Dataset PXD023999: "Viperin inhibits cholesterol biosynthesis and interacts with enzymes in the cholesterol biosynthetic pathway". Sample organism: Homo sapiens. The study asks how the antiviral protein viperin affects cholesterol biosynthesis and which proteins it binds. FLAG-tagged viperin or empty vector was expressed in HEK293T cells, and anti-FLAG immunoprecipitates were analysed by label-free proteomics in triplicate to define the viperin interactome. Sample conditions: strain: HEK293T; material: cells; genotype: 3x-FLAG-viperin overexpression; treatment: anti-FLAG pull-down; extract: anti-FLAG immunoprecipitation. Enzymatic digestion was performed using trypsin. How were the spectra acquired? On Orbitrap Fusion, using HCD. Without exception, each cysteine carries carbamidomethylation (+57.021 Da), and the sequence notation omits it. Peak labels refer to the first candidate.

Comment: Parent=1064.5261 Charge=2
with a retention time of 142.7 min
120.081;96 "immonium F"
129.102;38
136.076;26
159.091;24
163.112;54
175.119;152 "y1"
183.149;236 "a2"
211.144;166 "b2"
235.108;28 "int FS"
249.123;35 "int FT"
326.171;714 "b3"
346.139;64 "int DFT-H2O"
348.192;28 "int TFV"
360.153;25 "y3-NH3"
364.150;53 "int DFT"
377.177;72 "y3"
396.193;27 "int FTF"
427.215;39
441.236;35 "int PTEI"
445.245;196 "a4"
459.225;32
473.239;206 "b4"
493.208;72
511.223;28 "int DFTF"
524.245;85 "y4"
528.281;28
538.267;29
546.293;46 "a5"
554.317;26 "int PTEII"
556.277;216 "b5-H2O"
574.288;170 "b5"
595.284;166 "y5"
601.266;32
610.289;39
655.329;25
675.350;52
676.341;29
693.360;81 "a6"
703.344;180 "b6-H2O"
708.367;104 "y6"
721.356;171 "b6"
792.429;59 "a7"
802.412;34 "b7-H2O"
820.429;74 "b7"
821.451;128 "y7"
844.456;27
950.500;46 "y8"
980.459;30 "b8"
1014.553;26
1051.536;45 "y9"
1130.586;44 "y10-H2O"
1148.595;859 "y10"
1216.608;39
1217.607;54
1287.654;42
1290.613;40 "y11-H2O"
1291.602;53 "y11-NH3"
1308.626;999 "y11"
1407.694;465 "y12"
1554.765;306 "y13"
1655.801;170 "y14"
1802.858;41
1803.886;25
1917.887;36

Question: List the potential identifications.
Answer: PLDFTFVCPTEIIAFSDR
Conf.: firm, 99%

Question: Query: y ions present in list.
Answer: y1, y3, y4, y5, y6, y7, y8, y9, y10, y11, y12, y13 and y14.

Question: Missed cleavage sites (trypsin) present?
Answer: There are none.

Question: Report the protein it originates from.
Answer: Peroxiredoxin-1 (PRDX1, Q06830), residues 45 to 62.

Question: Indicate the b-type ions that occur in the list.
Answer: b2, b3, b4, b5, b6, b7 and b8.